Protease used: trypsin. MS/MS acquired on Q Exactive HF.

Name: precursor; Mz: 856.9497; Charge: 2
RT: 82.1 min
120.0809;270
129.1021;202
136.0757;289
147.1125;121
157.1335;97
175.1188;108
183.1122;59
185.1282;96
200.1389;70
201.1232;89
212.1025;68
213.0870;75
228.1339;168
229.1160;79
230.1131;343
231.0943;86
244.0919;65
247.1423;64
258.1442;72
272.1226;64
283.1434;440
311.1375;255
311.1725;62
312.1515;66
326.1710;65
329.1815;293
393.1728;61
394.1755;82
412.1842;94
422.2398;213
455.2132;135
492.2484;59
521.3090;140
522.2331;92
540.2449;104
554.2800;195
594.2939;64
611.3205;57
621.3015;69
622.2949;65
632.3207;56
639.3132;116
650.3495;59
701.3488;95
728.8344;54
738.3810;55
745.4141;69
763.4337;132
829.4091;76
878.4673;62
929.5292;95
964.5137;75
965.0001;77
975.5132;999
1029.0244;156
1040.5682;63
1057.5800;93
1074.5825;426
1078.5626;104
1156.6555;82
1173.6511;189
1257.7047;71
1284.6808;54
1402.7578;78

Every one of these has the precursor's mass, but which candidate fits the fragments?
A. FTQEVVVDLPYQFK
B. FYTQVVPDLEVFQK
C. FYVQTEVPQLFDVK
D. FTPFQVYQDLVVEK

Which one? B, FYTQVVPDLEVFQK. The number of matched b and y ions is 2 for A, 15 for B, 5 for C and 2 for D.

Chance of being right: 0.99
Marked peaks:
immonium F	120.08
y1-H2O	129.10
immonium Y	136.08
y1	147.11
int(QV-CO)	200.14
int(DL-CO)	201.12
int(TQ-H2O)	212.10
int(PD)	213.09
int(QV)	228.13
int(DL)	229.12
int(TQ)	230.11
int(VF)	247.14
y2-NH3	258.14
a2	283.14
b2	311.14
int(TQV-H2O)	311.17
int(PDL)	326.17
int(TQV)	329.18
b3-H2O	394.18
b3	412.18
y3	422.24
int(PDLE)	455.21
int(YTQV)	492.25
y4	521.31
b4-H2O	522.23
b4	540.24
int(PDLEV)	554.28
a5	611.32
b5-H2O	621.30
b5	639.31
y5	650.35
int(PDLEVF)	701.35
b6	738.38
y6	763.43
y7	878.47
y8	975.51
y9	1074.58
y10	1173.65
y11-NH3	1284.68
y12	1402.76